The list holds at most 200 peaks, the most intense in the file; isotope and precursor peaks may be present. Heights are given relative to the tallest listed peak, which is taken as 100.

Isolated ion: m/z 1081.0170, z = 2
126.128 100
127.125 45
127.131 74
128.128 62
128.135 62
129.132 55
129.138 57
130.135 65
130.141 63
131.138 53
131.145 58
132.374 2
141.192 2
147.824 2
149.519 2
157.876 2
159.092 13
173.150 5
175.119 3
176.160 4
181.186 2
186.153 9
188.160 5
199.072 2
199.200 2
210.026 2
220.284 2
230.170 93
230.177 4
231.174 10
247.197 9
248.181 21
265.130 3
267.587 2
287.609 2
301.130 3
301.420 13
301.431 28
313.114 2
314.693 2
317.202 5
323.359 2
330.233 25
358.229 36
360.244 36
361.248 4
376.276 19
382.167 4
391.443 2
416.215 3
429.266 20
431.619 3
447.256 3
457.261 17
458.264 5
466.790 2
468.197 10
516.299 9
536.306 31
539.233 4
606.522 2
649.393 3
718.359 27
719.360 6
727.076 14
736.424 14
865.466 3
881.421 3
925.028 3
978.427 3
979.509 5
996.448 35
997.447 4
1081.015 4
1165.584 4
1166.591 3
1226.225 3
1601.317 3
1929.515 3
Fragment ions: 376.276 y1 +K(+229.16), 536.306 y2 +C(+57.02), 649.393 y3 +I, 736.424 y4 +S, 865.466 y5 +E, 979.509 y6 +N, 1165.584 y7 +W, 358.229 b1 +(+229.16)-Q, 429.266 b2 +A, 516.299 b3 +S, 718.359 b5 +SD, 881.421 b6 +Y, 996.448 b7 +D, 330.233 a1, 1081.015 precursor++, 301.130 internal WN, 159.092 immonium W, 230.170 intact tag, 126.128 reporter, 127.125 reporter, 127.131 reporter, 128.128 reporter, 128.135 reporter, 129.132 reporter, 129.138 reporter, 130.135 reporter, 130.141 reporter, 131.138 reporter, 131.145 reporter, 231.174 intact tag M+1, 719.360 b5 M+1, 997.447 b7 M+1, 1166.591 y7 M+1
Possible sequences: {"(+229.16)-QASSDYDWNESIC(+57.02)K(+229.16)": 0.99}
Mods: a TMT 6/10/11-plex tag on the N-terminus, carbamidomethylation on C13 and a TMT 6/10/11-plex tag on K14
Chemical formula: C87[13C]8H143N21[15N]2O32S
Monoisotopic mass: 2160.0199 Da
Precursor error: -0.2 ppm
Explained intensity: 80%
Backbone bonds with an ion: 12 of 13
Protein match: Probable G-protein coupled receptor 162 (Gpr162, Q3UN16)
Location: 78-91
Protein's organism: Mus musculus
Measured neutral mass: 2160.019 Da
Order taken from the database: S4-D5

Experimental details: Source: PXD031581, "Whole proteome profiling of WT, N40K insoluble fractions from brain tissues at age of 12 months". The origin of the sample is Mus musculus. Insoluble proteome of hippocampus from 12-month-old wild-type and N40K transgenic mice (splicing-related Alzheimer's disease model) was profiled to find protein changes in insoluble fractions. Samples were TMT-multiplexed and fractionated by basic pH reverse-phase chromatography before LC-MS/MS. Sample conditions: run type: fraction series; material: hippocampus; time: 12 months of age; extract: RIPA-insoluble fraction (8 M urea, 2% SDS); tmt mix: wild type and N40K transgenic; fraction: 33. The protease used was trypsin. Recorded with HCD fragmentation (instrument: Q Exactive HF).